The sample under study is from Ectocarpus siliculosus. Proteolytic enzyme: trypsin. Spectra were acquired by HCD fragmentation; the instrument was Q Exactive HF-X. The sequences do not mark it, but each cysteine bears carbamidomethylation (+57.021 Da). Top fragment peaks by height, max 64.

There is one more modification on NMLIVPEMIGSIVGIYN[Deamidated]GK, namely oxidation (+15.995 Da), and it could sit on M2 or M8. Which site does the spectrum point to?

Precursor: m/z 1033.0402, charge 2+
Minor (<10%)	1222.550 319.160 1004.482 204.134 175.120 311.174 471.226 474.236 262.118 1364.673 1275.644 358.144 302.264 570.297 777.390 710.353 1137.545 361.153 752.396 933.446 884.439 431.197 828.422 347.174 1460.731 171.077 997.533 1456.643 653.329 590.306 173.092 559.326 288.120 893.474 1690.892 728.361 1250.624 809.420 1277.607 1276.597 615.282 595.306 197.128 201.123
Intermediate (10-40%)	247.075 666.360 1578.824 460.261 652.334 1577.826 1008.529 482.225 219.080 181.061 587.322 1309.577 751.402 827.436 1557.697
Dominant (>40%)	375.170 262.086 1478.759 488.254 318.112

The peptide is NM[Oxidation]LIVPEMIGSIVGIYN[Deamidated]GK, with the modification on M2. Judged by b2 at 262.086, b3 at 375.170 and y14 at 1478.759, the fit is to M2 and not to M8.

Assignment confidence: very high
Interpreted peaks:
197.13,int. VP
201.12,int. SI
204.13,y2
262.09,b2
311.17,b3-CH4SO
319.16,y3
347.17,a3
358.14,b3-NH3
375.17,b3
431.20,int. EMIG
460.26,a4
471.23,b4-NH3
482.23,y4
488.25,b4
559.33,a5
570.30,b5-NH3
587.32,b5
595.31,y5
615.28,int. PEMIGS
652.33,y6
666.36,b6-H2O
751.40,y7
1008.53,y10
1364.67,y13-NH3
1460.73,y14-H2O
1478.76,y14
1577.83,y15
1578.82,y15 isotope
1690.89,y16